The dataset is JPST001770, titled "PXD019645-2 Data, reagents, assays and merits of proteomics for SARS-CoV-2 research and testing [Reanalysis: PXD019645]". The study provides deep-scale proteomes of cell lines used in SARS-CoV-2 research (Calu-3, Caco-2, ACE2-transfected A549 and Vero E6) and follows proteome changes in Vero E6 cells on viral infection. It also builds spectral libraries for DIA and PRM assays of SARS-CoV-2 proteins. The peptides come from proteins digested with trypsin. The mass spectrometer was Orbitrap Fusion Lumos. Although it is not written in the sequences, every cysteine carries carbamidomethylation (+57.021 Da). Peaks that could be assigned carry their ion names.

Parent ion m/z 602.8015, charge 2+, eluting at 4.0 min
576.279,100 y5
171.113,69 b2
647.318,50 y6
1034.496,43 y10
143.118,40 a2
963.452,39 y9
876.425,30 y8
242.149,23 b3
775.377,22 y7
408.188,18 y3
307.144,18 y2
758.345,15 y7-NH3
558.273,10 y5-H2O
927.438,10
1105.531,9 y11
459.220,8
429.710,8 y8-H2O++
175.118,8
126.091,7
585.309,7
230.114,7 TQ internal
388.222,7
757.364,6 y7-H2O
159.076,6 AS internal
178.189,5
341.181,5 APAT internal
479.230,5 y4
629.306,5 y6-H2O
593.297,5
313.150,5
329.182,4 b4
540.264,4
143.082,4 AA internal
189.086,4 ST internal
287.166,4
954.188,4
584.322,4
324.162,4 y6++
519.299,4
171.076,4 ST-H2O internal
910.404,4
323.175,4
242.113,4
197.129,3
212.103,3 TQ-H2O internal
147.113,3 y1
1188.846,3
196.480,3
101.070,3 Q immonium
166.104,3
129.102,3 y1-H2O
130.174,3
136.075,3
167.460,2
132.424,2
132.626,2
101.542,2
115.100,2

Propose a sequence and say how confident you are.
1. VAASTQAPATCK (99%)

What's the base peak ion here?
mz=576.279; ion=y5; description=the last 5 residues (PATCK), charge 1+

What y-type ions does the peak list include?
y1, y2, y3, y4, y5, y6, y7, y8, y9, y10 and y11.

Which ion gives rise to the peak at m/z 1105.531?
The m/z 1105.531 peak is y11, meaning the last 11 residues (AASTQAPATCK), charge 1+.

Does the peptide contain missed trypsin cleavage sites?
Zero missed sites.